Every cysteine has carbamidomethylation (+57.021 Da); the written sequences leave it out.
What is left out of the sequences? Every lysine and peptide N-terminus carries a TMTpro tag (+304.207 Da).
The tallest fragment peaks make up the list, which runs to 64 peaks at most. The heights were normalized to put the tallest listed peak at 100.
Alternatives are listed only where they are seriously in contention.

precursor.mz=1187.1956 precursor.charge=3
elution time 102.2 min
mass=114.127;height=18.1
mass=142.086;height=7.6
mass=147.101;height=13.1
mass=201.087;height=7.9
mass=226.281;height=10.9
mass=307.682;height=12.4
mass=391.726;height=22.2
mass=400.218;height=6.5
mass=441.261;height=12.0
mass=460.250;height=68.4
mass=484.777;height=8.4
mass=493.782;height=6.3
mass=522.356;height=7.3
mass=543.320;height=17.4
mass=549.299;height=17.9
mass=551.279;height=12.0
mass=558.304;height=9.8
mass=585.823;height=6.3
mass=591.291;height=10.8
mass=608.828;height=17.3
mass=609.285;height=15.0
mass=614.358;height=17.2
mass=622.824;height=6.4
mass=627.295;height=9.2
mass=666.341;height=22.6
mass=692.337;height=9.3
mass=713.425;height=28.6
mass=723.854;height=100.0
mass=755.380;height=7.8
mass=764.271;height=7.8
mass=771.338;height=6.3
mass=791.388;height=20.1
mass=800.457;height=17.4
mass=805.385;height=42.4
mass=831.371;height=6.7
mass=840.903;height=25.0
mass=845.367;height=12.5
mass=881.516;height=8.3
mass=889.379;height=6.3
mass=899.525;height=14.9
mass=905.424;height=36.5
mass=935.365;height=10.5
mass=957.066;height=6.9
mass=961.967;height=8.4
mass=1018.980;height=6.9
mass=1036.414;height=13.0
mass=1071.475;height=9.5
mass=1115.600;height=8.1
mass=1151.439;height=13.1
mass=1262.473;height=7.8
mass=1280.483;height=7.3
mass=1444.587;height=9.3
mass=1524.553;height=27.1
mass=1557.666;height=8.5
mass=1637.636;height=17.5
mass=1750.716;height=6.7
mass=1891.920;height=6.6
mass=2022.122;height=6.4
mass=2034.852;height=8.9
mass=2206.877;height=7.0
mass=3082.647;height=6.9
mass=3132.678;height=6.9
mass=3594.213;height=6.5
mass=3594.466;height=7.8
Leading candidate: THAVSVSETDDYAEIIDEEDTY[Phospho]TMPSTR [99%]
Theoretical neutral mass: 3558.5558 Da; Bonds covered: 22 of 27; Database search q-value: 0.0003; Protein: Focal adhesion kinase 1 (PTK2, Q05397); Location: 386-413; Organism: Homo sapiens; Observed mass: 3558.565 Da
Peak assignments: y4 (460.250); y5 (591.291); y6 (692.337); y7 (935.365); y8 (1036.414); y9 (1151.439); y10 (1280.483); y12 (1524.553); y13 (1637.636); y14 (1750.716); b2 (543.320); b3 (614.358); b3++ (307.682); b4 (713.425); b5 (800.457); b6 (899.525); b7++ (493.782); b8 (1115.600); b8++ (558.304); b9++ (608.828); b10++ (666.341); b11++ (723.854); b12++ (805.385); b13++ (840.903); b14++ (905.424); b15++ (961.967); y10-H2O (1262.473); b5-H2O++ (391.726); b6-H2O (881.516); b6-H2O++ (441.261); b7-H2O++ (484.777); b8-H2O++ (549.299); int. AE (201.087)

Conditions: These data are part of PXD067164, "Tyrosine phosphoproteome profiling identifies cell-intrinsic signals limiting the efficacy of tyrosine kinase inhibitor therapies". Biological source: Homo sapiens. Sample conditions: material: cultured cancer cells; medium: RPMI-1640 with 10% FBS; extract: phosphotyrosine peptide immunoprecipitation then Fe-NTA enrichment. The sample was digested using trypsin. The peptide ions were fragmented by HCD; the mass spectrometer was Orbitrap Exploris 480.